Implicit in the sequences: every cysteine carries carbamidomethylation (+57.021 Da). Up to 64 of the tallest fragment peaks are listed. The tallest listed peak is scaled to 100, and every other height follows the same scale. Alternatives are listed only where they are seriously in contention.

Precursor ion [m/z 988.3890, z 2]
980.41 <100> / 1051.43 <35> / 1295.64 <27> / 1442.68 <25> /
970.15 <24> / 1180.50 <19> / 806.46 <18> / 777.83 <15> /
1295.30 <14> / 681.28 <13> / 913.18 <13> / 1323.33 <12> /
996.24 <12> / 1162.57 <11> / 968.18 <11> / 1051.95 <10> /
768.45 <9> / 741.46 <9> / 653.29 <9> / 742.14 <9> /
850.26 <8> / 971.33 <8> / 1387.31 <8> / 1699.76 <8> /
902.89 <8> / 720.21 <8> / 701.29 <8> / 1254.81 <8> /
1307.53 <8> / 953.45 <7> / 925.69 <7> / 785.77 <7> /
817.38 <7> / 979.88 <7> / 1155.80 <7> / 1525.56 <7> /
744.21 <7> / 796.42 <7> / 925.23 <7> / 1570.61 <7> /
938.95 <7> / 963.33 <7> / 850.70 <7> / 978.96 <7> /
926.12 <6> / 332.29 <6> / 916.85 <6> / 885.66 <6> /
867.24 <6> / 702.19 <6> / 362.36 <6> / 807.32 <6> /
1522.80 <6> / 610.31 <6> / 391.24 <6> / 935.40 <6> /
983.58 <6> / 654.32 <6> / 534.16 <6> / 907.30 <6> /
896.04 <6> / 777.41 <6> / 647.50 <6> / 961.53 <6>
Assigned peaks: 653.29 -> y5, 768.45 -> y6 +D, 980.41 -> y8 +PD, 1051.43 -> y9 +A, 1180.50 -> y10 +E, 1295.64 -> y11 +D, 1442.68 -> y12 +F, 1570.61 -> y14 +GA, 785.77 -> y14^2, 1699.76 -> y15 +E, 850.26 -> y15^2, 534.16 -> b5, 681.28 -> b6 +F, 796.42 -> b7 +D, 925.23 -> b8 +E, 996.24 -> b9 +A, 1323.33 -> b12 +PDD, 963.33 -> y8-NH3, 1162.57 -> y10-H2O, 907.30 -> b8-H2O
Matches:
1. FEEGAFDEAPDDEYDAR, 0.99
Modified residues: none | Molecular formula: C85H114N20O35 | Explained intensity: 49% | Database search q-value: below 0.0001 | Source protein: WW domain-containing protein (AB1Y20_008113, A0AB34IVN4) | Location: 28-44 | Taxon: Prymnesium parvum | Residues whose order the peaks leave open: F1-E2, G4-A5, P10-D11, E13-R17

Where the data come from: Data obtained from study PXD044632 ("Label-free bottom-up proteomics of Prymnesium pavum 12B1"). The biological source of the sample is Prymnesium parvum. The sample: strain: 12B1; material: lyophilized cell pellet; extract: tryptic peptides (urea/SDS lysate). Peptides were produced with trypsin as the protease. Instrument and fragmentation method: Orbitrap Fusion, CID. Low-resolution MS/MS; allow 0.5 m/z on fragment masses.